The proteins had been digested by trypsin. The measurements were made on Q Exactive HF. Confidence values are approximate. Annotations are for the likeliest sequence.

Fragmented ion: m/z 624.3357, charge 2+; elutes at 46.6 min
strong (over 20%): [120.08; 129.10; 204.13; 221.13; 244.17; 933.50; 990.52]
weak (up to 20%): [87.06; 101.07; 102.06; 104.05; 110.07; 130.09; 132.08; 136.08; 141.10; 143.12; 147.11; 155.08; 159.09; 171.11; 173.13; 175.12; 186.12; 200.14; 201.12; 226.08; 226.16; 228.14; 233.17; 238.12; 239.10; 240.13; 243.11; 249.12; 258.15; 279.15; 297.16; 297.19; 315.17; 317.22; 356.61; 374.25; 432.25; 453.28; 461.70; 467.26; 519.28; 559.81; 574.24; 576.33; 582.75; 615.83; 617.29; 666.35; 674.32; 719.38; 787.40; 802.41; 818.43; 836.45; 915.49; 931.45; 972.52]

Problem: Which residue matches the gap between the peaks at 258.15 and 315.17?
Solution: Peak-to-peak difference 57.02; matches glycine (G), residue mass 57.02.

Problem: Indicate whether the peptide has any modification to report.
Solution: Yes, list acetylation on the N-terminus.

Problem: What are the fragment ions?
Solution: 129.10: y1-H2O, 990.52: y10, 204.13: y2, 933.50: y9, 120.08: imm(F), 297.16: b3-H2O, 147.11: y1, 317.22: y3, 559.81: y11++, 666.35: y6, 931.45: b9, 519.28: y5, 315.17: b3, 130.09: y1-NH3, 240.13: b2-H2O, 186.12: y2-H2O, 836.45: y8, 143.12: internal-GL-CO, 467.26: y9++, 915.49: y9-H2O, 102.06: a1, 258.15: b2, 972.52: y10-H2O, 617.29: internal-PGLFSD, 155.08: internal-GP, 171.11: internal-GL

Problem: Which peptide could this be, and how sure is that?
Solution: [Acetyl]-SKGPGLFSDIGK - 99%

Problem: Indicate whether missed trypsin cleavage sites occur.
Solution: The missed-cleavage count is 1, with no cut after K2.

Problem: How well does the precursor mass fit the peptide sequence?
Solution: Error +0.9 ppm vs. calculated m/z 624.3352.